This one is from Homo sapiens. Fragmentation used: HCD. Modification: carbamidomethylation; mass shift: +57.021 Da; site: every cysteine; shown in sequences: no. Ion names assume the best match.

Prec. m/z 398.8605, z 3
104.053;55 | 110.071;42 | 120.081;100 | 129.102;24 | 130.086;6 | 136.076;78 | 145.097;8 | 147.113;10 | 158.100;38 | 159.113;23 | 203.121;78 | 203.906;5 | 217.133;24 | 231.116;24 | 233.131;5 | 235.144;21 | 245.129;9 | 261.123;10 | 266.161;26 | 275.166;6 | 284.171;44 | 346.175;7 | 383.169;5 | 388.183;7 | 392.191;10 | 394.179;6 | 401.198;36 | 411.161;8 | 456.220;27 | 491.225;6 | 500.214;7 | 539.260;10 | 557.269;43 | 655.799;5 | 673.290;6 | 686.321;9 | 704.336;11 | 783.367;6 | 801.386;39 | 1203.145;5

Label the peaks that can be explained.
147.113 [y1] | 284.171 [y2] | 456.220 [y4] | 557.269 [y5] | 704.336 [y6] | 801.386 [y7] | 401.198 [y7++] | 231.116 [b2] | 394.179 [b3] | 129.102 [y1-H2O] | 130.086 [y1-NH3] | 266.161 [y2-H2O] | 539.260 [y5-H2O] | 686.321 [y6-H2O] | 392.191 [y7-H2O++] | 203.121 [a2] | 217.133 [int(PF-CO)] | 233.131 [int(YP-CO)] | 245.129 [int(PF)] | 261.123 [int(YP)] | 346.175 [int(PFT)] | 411.161 [int(TGDH)] | 104.053 [M immonium] | 110.071 [H immonium] | 120.081 [F immonium] | 136.076 [Y immonium]

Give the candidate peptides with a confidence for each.
- MVYPFTGDHK (99%)

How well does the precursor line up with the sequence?
Taking 398.8586 as the calculated m/z, the error equals +4.8 ppm.

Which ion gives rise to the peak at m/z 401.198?
The peak at m/z 401.198 comes from y7++, that is, the last 7 residues (PFTGDHK), charge 2+.

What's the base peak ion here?
For m/z 120.081, the assignment is F immonium: the immonium ion of phenylalanine.